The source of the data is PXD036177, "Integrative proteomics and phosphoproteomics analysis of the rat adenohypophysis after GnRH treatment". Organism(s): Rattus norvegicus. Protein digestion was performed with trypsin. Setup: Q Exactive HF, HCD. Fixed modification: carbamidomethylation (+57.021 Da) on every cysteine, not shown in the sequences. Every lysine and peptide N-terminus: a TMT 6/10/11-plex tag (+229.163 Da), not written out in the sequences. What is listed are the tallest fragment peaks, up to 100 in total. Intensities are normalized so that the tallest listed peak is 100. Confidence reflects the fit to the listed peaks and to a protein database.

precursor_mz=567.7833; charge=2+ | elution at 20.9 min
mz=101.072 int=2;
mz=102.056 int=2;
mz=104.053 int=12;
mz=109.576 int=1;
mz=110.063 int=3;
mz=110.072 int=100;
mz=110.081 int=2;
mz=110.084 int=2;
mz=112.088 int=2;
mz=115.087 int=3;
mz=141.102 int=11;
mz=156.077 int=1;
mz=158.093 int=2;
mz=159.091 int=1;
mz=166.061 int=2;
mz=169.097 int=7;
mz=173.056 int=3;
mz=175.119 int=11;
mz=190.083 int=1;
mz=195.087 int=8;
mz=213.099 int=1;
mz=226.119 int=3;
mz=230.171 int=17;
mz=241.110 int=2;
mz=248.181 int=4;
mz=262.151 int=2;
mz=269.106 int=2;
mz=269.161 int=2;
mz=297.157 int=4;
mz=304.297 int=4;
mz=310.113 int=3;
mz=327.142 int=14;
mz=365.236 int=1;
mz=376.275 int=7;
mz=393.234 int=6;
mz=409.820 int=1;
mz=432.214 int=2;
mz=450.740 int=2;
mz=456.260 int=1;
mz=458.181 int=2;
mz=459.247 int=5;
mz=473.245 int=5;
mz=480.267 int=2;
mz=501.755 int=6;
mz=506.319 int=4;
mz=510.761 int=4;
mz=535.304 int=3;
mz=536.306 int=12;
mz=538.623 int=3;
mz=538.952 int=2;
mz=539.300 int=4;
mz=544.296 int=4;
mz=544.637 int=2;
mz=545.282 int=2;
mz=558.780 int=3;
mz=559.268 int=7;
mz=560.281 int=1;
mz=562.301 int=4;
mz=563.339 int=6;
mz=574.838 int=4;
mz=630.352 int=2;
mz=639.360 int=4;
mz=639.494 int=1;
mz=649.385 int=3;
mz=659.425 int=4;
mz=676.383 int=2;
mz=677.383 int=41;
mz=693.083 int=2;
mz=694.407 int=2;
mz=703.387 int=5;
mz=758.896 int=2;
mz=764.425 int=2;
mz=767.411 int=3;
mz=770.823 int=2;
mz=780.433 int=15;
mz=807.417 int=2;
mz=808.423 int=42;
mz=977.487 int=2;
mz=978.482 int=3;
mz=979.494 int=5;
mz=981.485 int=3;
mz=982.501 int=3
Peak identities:
y2 +GN 190.083
y3 +H 327.142
y4 +M 458.181
b1 +Y 393.234
b2 +I 506.319
b3 +G 563.339
b4 +N 677.383
b5 +M 808.423
b6++ +H 473.245
b7++ +G 501.755
y2-NH3 173.056
y3-NH3 310.113
a1 365.236
a4 649.385
a5 780.433
prec-H2O++ 558.780
prec-NH3++ 559.268
internal-HG 195.087
internal-MH-CO 241.110
internal-MH 269.106
immonium M 104.053
immonium H 110.072
intact tag 230.171
Ranked matches: {"YIGNMHGN": "near certain, 99%"}
PTMs: only the fixed ones | Calculated monoisotopic mass: 1133.5491 Da | Intensity explained: 62% | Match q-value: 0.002 | Peptide ends: one end was not made by the enzyme